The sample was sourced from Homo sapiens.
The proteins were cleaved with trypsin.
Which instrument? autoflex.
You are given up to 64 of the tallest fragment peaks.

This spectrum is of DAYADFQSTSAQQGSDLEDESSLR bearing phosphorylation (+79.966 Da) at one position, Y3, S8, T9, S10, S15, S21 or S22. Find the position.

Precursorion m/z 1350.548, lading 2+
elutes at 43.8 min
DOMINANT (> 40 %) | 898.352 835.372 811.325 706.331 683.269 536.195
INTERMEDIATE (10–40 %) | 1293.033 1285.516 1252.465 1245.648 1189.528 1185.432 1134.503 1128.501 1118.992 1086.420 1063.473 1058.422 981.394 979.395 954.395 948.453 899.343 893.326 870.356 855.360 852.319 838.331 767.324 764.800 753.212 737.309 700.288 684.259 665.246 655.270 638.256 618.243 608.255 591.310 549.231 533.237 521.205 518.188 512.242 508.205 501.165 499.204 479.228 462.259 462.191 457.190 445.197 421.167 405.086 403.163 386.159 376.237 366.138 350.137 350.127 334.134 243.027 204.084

Modification at S15 explains b10 at 1086.420 and b12 at 1285.516; modification at S10 does not. Ion(s) b10 at 1086.420 and b12 at 1285.516: match for S15, no match for T9. Looking at y6 at 706.331, y7 at 835.372 and y8 at 948.453, the match is with S15, not with S21. So it is S15: DAYADFQSTSAQQGS[+79.9663]DLEDESSLR.

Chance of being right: 98%
Assignments: {"683.27": "b6", "811.33": "b7", "706.33": "y6", "835.37": "y7", "536.20": "b5", "898.35": "b8", "948.45": "y8", "655.27": "a6", "462.26": "y4", "591.31": "y5", "1189.53": "y11-H3PO4", "518.19": "b5-H2O", "350.14": "b3", "403.16": "b4-H2O", "1285.52": "b12", "462.19": "internal-ADFQ", "665.25": "b6-H2O", "981.39": "b9-H2O", "870.36": "a8", "334.13": "internal-ADF", "421.17": "b4", "1063.47": "y9", "1086.42": "b10", "1293.03": "y23^2"}